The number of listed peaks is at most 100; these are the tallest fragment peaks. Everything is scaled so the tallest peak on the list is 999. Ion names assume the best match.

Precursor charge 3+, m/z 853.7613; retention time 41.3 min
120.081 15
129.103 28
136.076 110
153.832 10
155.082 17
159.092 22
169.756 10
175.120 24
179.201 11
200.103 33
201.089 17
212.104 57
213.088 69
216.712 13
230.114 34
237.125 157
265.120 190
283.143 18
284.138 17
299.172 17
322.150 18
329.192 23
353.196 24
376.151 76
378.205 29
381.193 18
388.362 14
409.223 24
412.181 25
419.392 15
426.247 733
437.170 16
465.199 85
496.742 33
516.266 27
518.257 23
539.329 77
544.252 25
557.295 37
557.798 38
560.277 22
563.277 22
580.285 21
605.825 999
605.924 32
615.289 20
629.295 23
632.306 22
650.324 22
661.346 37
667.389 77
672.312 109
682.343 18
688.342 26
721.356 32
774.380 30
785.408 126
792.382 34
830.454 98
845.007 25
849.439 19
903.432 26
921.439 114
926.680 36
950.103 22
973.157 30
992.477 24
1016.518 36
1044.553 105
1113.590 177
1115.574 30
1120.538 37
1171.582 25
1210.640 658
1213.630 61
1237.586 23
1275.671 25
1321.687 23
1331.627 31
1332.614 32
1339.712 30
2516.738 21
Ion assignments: 175.120 [y1 +R] | 329.192 [y3 +PG] | 426.247 [y4 +P] | 539.329 [y5 +L] | 667.389 [y6 +Q] | 830.454 [y7 +Y] | 1016.518 [y8 +W] | 1113.590 [y9 +P] | 557.295 [y9++] | 1210.640 [y10 +P] | 605.825 [y10++] | 265.120 [b2 +TY] | 378.205 [b3 +L] | 563.277 [b5 +GQ] | 650.324 [b6 +S] | 721.356 [b7 +A] | 792.382 [b8 +A] | 921.439 [b9 +E] | 992.477 [b10 +A] | 1120.538 [b11 +Q] | 409.223 [y4-NH3] | 1321.687 [y11-NH3] | 661.346 [y11-NH3++] | 632.306 [b6-H2O] | 774.380 [b8-H2O] | 903.432 [b9-H2O] | 1331.627 [b13-H2O] | 1332.614 [b13-NH3] | 237.125 [a2] | 155.082 [PG internal] | 200.103 [AQ internal] | 201.089 [AE internal] | 212.104 [QT-H2O internal] | 230.114 [QT internal] | 299.172 [LGQ internal] | 381.193 [PPW internal] | 672.312 [PPWYQ internal] | 136.076 [immonium Y] | 159.092 [immonium W] | 557.798 [y9++ iso1]
Possible peptides:
- TYLGQSAAEAQTQPPWYQLPPGR - 0.99
Mods: none
Backbone bonds with an ion: 18 of 22
Protein: Leukocyte receptor cluster member 1 (LENG1, Q96BZ8)
Position in protein: 115-137
Species: Homo sapiens
Stretches of unproven order: T1-Y2, G4-Q5, T12-Q13, P21-G22

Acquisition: The material is from Homo sapiens. Acquired with HCD fragmentation.